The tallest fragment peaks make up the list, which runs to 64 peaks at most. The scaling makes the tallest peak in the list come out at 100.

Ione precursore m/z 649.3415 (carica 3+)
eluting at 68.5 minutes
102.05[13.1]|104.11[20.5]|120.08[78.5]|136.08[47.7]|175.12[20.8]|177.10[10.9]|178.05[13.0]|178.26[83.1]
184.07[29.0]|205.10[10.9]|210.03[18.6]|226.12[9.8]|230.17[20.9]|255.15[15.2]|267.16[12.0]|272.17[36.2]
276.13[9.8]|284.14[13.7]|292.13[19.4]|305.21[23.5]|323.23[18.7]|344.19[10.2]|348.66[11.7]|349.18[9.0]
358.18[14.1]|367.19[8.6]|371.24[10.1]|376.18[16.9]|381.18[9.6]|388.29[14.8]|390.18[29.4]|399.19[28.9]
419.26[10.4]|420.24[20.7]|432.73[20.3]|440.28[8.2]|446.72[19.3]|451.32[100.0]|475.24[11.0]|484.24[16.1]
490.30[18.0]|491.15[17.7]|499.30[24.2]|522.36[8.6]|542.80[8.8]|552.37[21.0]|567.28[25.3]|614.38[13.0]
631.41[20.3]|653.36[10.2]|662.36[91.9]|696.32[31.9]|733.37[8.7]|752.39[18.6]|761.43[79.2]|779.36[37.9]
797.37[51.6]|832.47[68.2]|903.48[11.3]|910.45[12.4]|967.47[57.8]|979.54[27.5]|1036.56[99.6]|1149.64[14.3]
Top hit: (+304.21)-DM(+15.99)ETIGFAVYQVPR - confident
PTMs: a TMTpro tag on the N-terminus and oxidation on M2; Chemical formula: C81[13C]7H137N19[15N]2O26S; Precursor mass error: +4.5 ppm; Backbone bonds with an ion: 13 of 13; Protein: Calpain-1 catalytic subunit (Capn1, O35350); Position in protein: 437-450; Organism: Mus musculus
Matched peaks: 175.12 -> y1, 272.17 -> y2, 371.24 -> y3, 499.30 -> y4, 662.36 -> y5, 761.43 -> y6, 832.47 -> y7, 979.54 -> y8, 1036.56 -> y9, 1149.64 -> y10, 420.24 -> b1, 567.28 -> b2, 696.32 -> b3, 797.37 -> b4, 910.45 -> b5, 967.47 -> b6, 255.15 -> y2-17, 733.37 -> b4-64, 779.36 -> b4-18, 903.48 -> b6-64, 177.10 -> int GF-28, 205.10 -> int GF, 276.13 -> int GFA, 292.13 -> int YQ, 102.05 -> immonium E, 120.08 -> immonium F, 136.08 -> immonium Y, 305.21 -> cleaved tag

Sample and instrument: Taxonomy: Mus musculus. Sample details: material: heart. Protein digestion was performed with trypsin. The instrument in this experiment was Orbitrap Fusion Lumos; ions were fragmented by HCD.